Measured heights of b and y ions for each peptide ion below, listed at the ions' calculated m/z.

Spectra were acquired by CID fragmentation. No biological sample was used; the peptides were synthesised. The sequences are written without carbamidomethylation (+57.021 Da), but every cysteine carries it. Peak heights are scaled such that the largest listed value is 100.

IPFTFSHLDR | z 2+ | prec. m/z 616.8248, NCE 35
175.119 1 y1
211.144 2 b2
290.146 1 y2
314.164 1 y5++
358.213 2 b3
387.698 2 y6++
403.230 2 y3
438.222 3 y7++
459.260 2 b4
472.255 1 b8++
511.756 15 y8++
529.769 1 b9++
540.289 5 y4
560.283 100 y9++
606.329 1 b5
627.321 10 y5
693.361 1 b6
774.389 12 y6
830.420 2 b7
875.437 16 y7
943.504 1 b8
1022.505 15 y8
1058.531 5 b9
1119.558 3 y9

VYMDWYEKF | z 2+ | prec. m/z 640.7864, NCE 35
263.139 45 b2
294.181 21 y2
386.687 1 y5++
394.180 7 b3
423.224 9 y3
444.200 3 y6++
509.206 19 b4
509.721 19 y7++
558.247 32 b8++
586.287 19 y4
591.252 15 y8++
695.286 20 b5
772.366 18 y5
858.349 14 b6
887.393 43 y6
987.392 43 b7
1018.434 100 y7
1115.487 38 b8
1181.497 5 y8

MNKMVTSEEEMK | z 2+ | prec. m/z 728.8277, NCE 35
246.091 7 b2
278.153 10 y2
353.175 1 b6++
374.186 20 b3
396.691 2 b7++
407.196 6 y3
427.184 4 y7++
461.212 5 b8++
505.226 46 b4
536.238 12 y4
542.238 1 y9++
590.255 9 b10++
604.295 36 b5
606.286 50 y10++
655.775 10 b11++
663.307 16 y11++
665.281 20 y5
705.342 14 b6
752.313 19 y6
792.374 6 b7
853.361 96 y7
921.417 8 b8
952.429 100 y8
1050.459 5 b9
1083.470 89 y9
1179.502 18 b10
1211.565 12 y10
1310.542 7 b11
1325.608 2 y11

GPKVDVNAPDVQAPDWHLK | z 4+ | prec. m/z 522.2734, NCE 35
155.081 1 b2
195.117 1 y4+++
199.132 1 y3++
233.459 1 y5+++
249.140 1 b5++
260.197 1 y2
283.176 2 b3
289.489 1 y7+++
292.171 1 y4++
298.674 1 b6++
332.175 1 y8+++
355.695 12 b7++
365.198 1 y9+++
382.245 9 b4
391.214 32 b8++
398.211 3 y6++
433.730 2 y7++
435.891 50 y11+++
439.740 1 b9++
459.570 7 y12+++
497.254 10 b10++
497.272 10 b5
497.584 10 y13+++
497.759 10 y8++
530.607 1 y14+++
546.788 1 b11++
547.293 2 y9++
583.335 1 y4
596.340 5 b6
601.972 1 y16+++
604.807 12 y10++
644.671 1 y17+++
646.336 1 b13++
647.327 1 b18+++
653.333 100 y11++
677.022 1 y18+++
688.852 12 y12++
694.862 1 b14++
698.362 1 y5
710.383 5 b7
745.873 6 y13++
781.420 10 b8
795.407 2 y14++
795.415 2 y6
845.415 1 b16++
866.452 1 y7
878.473 1 b9
994.510 1 y8
1093.579 1 y9

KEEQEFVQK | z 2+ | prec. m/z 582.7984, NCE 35
258.127 38 b4++
258.145 38 b2
261.158 1 y4++
275.171 21 y2
374.240 14 y3
387.187 15 b3
389.708 3 y6++
396.182 8 b6++
445.716 3 b7++
454.230 9 y7++
515.246 4 b4
521.308 38 y4
644.289 20 b5
650.351 15 y5
778.409 30 y6
791.357 29 b6
890.425 95 b7
907.452 57 y7
1018.484 61 b8
1036.495 100 y8

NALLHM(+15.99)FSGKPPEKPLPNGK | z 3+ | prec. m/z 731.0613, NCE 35
299.171 13 b3
313.187 2 y6++
318.177 2 y3
412.255 4 b4
415.230 8 y4
422.213 2 b7++
490.282 7 y9++
494.239 2 b9++
528.314 64 y5
538.809 100 y10++
549.314 10 b5
558.287 4 b10++
606.813 6 b11++
625.367 16 y6
655.340 5 b12++
674.883 7 y13++
696.350 26 b6
719.861 19 b13++
748.417 4 y14++
753.462 5 y7
783.909 4 b14++
821.935 23 y15++
832.435 2 b15++
843.418 7 b7
882.504 5 y8
890.464 65 y16++
930.450 11 b8
947.006 43 y17++
979.557 18 y9
987.472 9 b9
994.525 5 b18++
1003.548 15 y18++
1076.610 36 y10
1115.567 32 b10
1204.705 1 y11
1348.758 1 y13
1438.715 1 b13

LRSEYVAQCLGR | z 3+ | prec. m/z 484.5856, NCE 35
173.116 1 y3++
175.119 4 y1
232.140 29 y2
253.131 13 y4++
270.192 2 b2
317.160 32 y5++
325.169 3 b5++
345.224 41 y3
352.679 73 y6++
357.224 2 b3
374.703 73 b6++
402.213 11 y7++
410.222 84 b7++
474.251 92 b8++
505.255 100 y4
548.266 1 y9++
554.266 62 b9++
591.782 2 y10++
610.808 41 b10++
633.314 99 y5
639.319 14 b11++
649.330 31 b5
704.351 59 y6
748.399 69 b6
803.419 2 y7
819.436 26 b7
947.495 6 b8
1095.525 1 y9
1107.525 1 b9

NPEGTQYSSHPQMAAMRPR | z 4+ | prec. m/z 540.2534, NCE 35
175.119 1 y1
187.109 1 y4+++
212.103 3 b2
234.467 1 y6+++
272.172 1 y2
278.148 1 y7+++
280.160 1 y4++
315.679 1 y5++
341.146 4 b3
353.185 3 y9+++
398.167 2 b4
398.871 3 y10+++
427.882 4 y11+++
428.273 4 y3
456.892 17 y12+++
480.747 1 y8++
499.215 2 b5
511.247 1 y13+++
529.273 19 y9++
551.233 1 b10++
553.933 7 y14+++
559.313 1 y4
597.803 3 y10++
606.623 100 y16+++
627.273 1 b6
629.614 1 b17+++
630.350 1 y5
641.319 5 y11++
649.637 26 y17+++
661.965 1 b18+++
681.988 7 y18+++
684.835 8 y12++
701.388 1 y6
729.309 1 b13++
766.366 10 y13++
790.337 1 b7
830.396 2 y14++
832.428 1 y7
877.369 1 b8
880.920 1 y15++
909.430 1 y16++
960.487 1 y8
964.401 1 b9
973.952 1 y17++
1101.460 1 b10